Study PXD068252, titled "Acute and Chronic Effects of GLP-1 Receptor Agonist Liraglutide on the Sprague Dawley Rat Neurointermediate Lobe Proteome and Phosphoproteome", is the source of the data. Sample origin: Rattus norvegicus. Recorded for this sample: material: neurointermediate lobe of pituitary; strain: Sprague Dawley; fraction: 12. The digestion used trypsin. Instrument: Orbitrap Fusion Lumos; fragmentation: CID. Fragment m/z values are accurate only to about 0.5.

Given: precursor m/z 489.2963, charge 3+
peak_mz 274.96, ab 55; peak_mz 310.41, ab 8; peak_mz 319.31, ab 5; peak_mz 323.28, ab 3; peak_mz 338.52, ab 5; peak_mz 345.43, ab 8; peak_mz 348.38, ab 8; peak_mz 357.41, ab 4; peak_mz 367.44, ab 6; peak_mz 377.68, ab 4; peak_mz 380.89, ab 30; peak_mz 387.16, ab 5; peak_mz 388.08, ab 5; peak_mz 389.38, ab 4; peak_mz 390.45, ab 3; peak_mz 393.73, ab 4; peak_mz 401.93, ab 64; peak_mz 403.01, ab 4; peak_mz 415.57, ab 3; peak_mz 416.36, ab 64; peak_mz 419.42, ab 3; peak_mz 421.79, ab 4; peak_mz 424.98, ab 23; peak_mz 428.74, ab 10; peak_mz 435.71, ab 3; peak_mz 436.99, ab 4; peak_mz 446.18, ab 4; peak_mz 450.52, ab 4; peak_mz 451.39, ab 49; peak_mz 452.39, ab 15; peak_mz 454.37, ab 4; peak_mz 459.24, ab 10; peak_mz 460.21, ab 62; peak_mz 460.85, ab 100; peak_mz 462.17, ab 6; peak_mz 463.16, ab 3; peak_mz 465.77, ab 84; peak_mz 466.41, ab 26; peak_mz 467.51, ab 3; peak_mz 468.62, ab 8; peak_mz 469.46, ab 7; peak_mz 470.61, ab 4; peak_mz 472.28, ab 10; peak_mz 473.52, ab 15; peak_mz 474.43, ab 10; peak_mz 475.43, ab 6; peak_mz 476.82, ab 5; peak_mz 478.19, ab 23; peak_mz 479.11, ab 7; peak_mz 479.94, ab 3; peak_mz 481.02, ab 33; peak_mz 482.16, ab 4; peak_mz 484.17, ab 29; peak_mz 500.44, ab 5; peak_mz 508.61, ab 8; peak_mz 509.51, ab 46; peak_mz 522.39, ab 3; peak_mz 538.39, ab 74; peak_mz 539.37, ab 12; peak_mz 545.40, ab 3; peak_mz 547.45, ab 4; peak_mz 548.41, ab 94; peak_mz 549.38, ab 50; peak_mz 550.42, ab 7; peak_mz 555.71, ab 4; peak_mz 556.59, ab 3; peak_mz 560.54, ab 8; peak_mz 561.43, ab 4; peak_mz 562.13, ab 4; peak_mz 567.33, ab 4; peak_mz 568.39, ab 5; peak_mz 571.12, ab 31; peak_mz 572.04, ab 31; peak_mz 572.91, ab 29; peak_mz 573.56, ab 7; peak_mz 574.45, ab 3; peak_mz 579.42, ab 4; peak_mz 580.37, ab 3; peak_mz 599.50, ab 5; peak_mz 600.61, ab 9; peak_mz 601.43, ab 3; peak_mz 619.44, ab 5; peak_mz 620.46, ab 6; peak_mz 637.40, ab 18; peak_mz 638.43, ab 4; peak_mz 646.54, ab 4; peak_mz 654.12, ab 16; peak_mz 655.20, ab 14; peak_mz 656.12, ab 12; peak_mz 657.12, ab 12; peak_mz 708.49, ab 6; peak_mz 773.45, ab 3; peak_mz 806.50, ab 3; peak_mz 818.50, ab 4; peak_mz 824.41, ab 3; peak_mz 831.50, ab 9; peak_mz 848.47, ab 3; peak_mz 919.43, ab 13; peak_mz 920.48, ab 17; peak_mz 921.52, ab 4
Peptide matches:
1. (tmtpro)-RSWPSPK(tmtpro) - 0.35
Interpreted peaks:
mz,ion
548.41,y2 or b2
416.36,b4^2
460.21,y5^2 or b5^2
274.96,b2^2 or y2^2
451.39,y1
452.39,y1 M+1
831.50,b4
508.61,b6^2